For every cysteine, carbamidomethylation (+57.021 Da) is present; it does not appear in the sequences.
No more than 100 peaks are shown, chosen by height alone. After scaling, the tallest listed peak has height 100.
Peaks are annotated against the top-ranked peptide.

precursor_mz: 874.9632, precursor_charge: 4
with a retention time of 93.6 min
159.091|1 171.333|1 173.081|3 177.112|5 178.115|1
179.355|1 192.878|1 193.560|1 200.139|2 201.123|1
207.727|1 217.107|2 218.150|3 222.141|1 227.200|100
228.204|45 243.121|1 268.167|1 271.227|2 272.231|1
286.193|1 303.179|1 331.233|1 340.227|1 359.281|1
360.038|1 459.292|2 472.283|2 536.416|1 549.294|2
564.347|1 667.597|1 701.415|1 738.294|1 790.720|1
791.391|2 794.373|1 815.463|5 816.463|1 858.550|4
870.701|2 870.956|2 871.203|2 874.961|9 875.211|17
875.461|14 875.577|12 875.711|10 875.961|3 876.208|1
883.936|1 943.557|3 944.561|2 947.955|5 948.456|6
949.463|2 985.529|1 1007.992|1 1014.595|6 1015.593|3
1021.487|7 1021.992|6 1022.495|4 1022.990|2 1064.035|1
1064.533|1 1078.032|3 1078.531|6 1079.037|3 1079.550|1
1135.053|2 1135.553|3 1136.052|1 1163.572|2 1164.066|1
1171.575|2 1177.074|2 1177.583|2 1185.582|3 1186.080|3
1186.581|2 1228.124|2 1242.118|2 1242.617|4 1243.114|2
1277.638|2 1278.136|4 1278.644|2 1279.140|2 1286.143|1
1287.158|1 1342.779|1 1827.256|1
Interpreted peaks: 200.14 y_2-H2O, 201.12 y_2-NH3, 218.15 y_2, 331.23 y_3, 459.29 y_5, 472.28 y_9^2, 549.29 b_10^2, 564.35 y_11^2, 701.42 y_7, 790.72 b_20^3, 815.46 y_8, 816.46 y_8 isotope, 870.70 p-NH3^4, 870.96 p-NH3^4 isotope, 871.20 p-NH3^4 2nd isotope, 874.96 p^4, 875.21 p^4 isotope, 875.46 p^4 2nd isotope, 875.71 p^4 3rd isotope, 943.56 y_9, 944.56 y_9 isotope, 947.96 b_16^2, 948.46 b_16^2 isotope, 1014.60 y_10, 1015.59 y_10 isotope, 1021.49 b_17^2, 1021.99 b_17^2 isotope, 1022.50 b_17^2 2nd isotope, 1022.99 b_17^2 3rd isotope, 1078.03 b_18^2, 1078.53 b_18^2 isotope, 1079.04 b_18^2 2nd isotope, 1135.05 b_19^2, 1135.55 b_19^2 isotope, 1136.05 b_19^2 2nd isotope, 1177.07 b_20-NH3^2, 1177.58 b_20-NH3^2 isotope, 1185.58 b_20^2, 1186.08 b_20^2 isotope, 1186.58 b_20^2 2nd isotope, 1242.12 b_21^2, 1242.62 b_21^2 isotope, 1243.11 b_21^2 2nd isotope, 1277.64 b_22^2, 1278.14 b_22^2 isotope, 1278.64 b_22^2 2nd isotope, 1279.14 b_22^2 3rd isotope, 1342.78 y_13
First choice: GNINAVTRRDYQETFEFINTLAKNLEGALAK, probability 90%
Modifications: none
Chemical formula: C154H246N44O49
Theoretical neutral mass: 3495.8110 Da
Mass error: +3.6 ppm
Matched intensity: 44%
Backbone bonds with an ion: 13 of 30
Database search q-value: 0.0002
Observed mass: 3495.824 Da

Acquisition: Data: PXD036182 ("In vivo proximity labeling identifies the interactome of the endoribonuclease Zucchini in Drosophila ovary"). The biological source of the sample is Drosophila melanogaster. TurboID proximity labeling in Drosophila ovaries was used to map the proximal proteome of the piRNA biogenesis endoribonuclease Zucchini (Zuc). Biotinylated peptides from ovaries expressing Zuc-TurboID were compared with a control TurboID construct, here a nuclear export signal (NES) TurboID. Digested with trypsin. Fragmentation by HCD; spectra measured on Orbitrap Eclipse.